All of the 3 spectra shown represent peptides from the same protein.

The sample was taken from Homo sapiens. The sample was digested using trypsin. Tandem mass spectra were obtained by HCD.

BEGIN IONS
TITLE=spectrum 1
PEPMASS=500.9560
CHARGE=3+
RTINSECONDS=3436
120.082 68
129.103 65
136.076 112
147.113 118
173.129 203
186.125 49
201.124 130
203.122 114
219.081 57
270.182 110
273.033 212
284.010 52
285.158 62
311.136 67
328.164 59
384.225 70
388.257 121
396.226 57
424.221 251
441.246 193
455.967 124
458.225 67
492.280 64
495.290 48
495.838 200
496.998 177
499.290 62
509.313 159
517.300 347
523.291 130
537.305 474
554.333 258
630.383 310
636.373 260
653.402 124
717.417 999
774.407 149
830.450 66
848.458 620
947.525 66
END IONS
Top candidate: IGNVGIVMSLEQIK, probability 0.99
Annotated peaks:
m/z 717.42: y(6)
m/z 848.46: y(7)
m/z 537.31: b(6)-NH3
m/z 517.30: y(4)
m/z 630.38: y(5)
m/z 636.37: b(7)-NH3
m/z 554.33: b(6)
m/z 424.22: b(5)-NH3
m/z 173.13: internal SL-CO
m/z 441.25: b(5)
m/z 201.12: internal SL
m/z 653.40: b(7)
m/z 388.26: y(3)
m/z 147.11: y(1)
m/z 270.18: internal VGI
m/z 384.23: b(4)
m/z 458.23: internal SLEQ
m/z 947.53: y(8)
m/z 830.45: y(7)-H2O
m/z 129.10: y(1)-H2O
m/z 285.16: b(3)
m/z 499.29: y(4)-H2O
m/z 328.16: internal GNVG
m/z 219.08: internal MS

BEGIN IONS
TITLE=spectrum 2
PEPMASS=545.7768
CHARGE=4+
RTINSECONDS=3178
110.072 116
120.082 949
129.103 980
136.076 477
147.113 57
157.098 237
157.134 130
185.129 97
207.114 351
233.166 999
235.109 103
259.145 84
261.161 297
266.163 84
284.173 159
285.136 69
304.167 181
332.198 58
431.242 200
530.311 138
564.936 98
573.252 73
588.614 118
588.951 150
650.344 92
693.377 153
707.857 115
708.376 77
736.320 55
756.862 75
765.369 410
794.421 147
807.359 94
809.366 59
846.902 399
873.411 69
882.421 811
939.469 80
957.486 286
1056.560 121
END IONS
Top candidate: GVFIAYDDDKVYTYVFHK, probability 0.99
Annotated peaks:
m/z 233.17: internal FI-CO
m/z 129.10: a(2)
m/z 120.08: imm. F
m/z 882.42: y(14) 2+
m/z 136.08: imm. Y
m/z 765.37: y(12) 2+
m/z 846.90: y(13) 2+
m/z 207.11: internal AY-CO
m/z 261.16: internal FI
m/z 957.49: y(7)
m/z 157.10: b(2)
m/z 431.24: y(3)
m/z 304.17: b(3)
m/z 284.17: y(2)
m/z 693.38: y(5)
m/z 588.95: y(14) 3+ iso1
m/z 794.42: y(6)
m/z 530.31: y(4)
m/z 157.13: internal IA-CO
m/z 1056.56: y(8)
m/z 588.61: y(14) 3+
m/z 110.07: imm. H
m/z 707.86: y(11) 2+
m/z 235.11: internal AY
m/z 564.94: y(13) 3+
m/z 185.13: internal IA
m/z 650.34: y(10) 2+
m/z 266.16: y(2)-H2O
m/z 939.47: y(7)-H2O
m/z 756.86: y(12)-NH3 2+
m/z 285.14: internal FH
m/z 873.41: y(14)-H2O 2+
m/z 332.20: internal FIA
m/z 147.11: y(1)

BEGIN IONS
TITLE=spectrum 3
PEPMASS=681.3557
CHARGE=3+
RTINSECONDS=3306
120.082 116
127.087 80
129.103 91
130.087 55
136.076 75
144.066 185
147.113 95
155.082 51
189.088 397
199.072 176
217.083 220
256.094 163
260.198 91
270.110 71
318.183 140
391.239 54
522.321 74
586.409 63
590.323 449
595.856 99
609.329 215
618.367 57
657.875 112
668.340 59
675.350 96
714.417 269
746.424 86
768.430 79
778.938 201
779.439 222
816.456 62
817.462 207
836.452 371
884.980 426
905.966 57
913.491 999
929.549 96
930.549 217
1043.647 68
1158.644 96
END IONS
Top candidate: DTGPDELRPMLAQNLMLK, probability 0.99
Annotated peaks:
m/z 913.49: y(16) 2+
m/z 590.32: y(15) 3+
m/z 884.98: y(15) 2+
m/z 189.09: a(2)
m/z 836.45: y(14) 2+
m/z 714.42: y(12) 2+
m/z 779.44: y(13) 2+ iso1
m/z 217.08: b(2)
m/z 930.55: y(8)
m/z 609.33: y(16) 3+
m/z 817.46: y(7)
m/z 778.94: y(13) 2+
m/z 199.07: b(2)-H2O
m/z 256.09: b(3)-H2O
m/z 657.88: y(11) 2+
m/z 675.35: precursor-H2O 3+
m/z 1158.64: y(10)
m/z 147.11: y(1)
m/z 129.10: y(1)-H2O
m/z 260.20: y(2)
m/z 746.42: y(6)
m/z 127.09: internal GP-CO
m/z 270.11: internal GPD
m/z 618.37: y(5)
m/z 130.09: y(1)-NH3
m/z 391.24: y(3)
m/z 155.08: internal GP

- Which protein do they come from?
  WD repeat-containing protein 19 (WDR19, Q8NEZ3).

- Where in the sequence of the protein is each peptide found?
  GVFIAYDDDKVYTYVFHK (571-588), DTGPDELRPMLAQNLMLK (643-660), IGNVGIVMSLEQIK (701-714).

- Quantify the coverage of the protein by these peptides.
  A total of 50 of 1342 residues (4%).